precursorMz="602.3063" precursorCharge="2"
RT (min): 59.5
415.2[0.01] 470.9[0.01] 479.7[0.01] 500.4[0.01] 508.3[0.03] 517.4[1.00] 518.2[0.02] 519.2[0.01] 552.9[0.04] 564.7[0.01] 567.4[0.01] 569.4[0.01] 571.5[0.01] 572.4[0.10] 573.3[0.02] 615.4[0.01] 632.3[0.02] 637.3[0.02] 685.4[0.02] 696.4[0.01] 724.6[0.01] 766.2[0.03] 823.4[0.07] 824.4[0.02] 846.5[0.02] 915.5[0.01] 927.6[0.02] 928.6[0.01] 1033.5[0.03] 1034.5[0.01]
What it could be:
1. VAPLGEEFREG [99%]
Modified residues: none | Chemical formula: C53H82N14O18 | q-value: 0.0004 | From protein: Apolipoprotein A-I (APOA1, P15497) | Protein positions: 142-152 | Species: Bos taurus | Neutral mass: 1202.598 Da | Specificity: one end was not made by the enzyme | Order taken from the database: P3-L4, G5-E6, F8-G11
Assigned peaks:
y4 508.3
y9++ 517.4
y10++ 552.9
b6 567.4
b7 696.4
y7 823.4
y7 13C 824.4
y9 1033.5
y9 13C 1034.5

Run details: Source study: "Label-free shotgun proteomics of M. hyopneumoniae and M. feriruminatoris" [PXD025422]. Organisms in this study: Mesomycoplasma hyopneumoniae 232 and Mycoplasma feriruminatoris. The sample: strain: 232; material: cells; medium: Hayflick medium without glucose with 0.5% sodium pyruvate; time: 48 h growth. The sample was digested using trypsin. The peptide ions were fragmented by CID; the mass spectrometer was LTQ Orbitrap Velos. Fragment masses are of low resolution, good to about 0.5 m/z.